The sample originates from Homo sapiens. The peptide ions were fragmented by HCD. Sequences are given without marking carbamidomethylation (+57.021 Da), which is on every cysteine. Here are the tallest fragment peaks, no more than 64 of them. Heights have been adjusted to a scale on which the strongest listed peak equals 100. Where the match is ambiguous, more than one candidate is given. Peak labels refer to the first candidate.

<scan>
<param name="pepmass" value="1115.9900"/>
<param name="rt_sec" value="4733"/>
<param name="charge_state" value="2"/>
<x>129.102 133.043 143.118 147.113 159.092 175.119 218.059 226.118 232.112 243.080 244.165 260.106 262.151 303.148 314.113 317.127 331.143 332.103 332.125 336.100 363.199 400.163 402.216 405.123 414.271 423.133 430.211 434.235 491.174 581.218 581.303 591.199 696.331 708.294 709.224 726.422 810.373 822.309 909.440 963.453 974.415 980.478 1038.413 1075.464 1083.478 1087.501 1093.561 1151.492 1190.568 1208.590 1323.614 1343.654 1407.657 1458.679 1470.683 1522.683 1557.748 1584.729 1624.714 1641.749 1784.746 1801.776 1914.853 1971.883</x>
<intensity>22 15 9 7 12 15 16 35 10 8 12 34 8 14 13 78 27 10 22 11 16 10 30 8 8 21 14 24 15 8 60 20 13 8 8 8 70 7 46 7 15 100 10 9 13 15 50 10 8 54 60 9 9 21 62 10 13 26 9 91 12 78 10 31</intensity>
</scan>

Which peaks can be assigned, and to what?
262.151 [y2]; 363.199 [y3]; 434.235 [y4]; 581.303 [y5]; 696.331 [y6]; 810.373 [y7]; 909.440 [y8]; 980.478 [y9]; 1093.561 [y10]; 1208.590 [y11]; 1323.614 [y12]; 1470.683 [y13]; 1584.729 [y14]; 1641.749 [y15]; 1801.776 [y16]; 1914.853 [y17]; 1971.883 [y18]; 260.106 [b2]; 317.127 [b3]; 430.211 [b4]; 963.453 [y9-NH3]; 1190.568 [y11-H2O]; 1624.714 [y15-NH3]; 1784.746 [y16-NH3]; 232.112 [a2]; 402.216 [a4]; 218.059 [int CG]; 331.143 [int CGL]; 332.103 [int CGN]; 491.174 [int CGLC]; 133.043 [imm C(cam)]

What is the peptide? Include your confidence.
{"VCGLCGNFDDIAVNDFATRS": 0.90}

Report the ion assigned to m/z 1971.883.
m/z 1971.883: y18, the last 18 residues (GLCGNFDDIAVNDFATRS), charge 1+.

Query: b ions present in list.
b2, b3 and b4.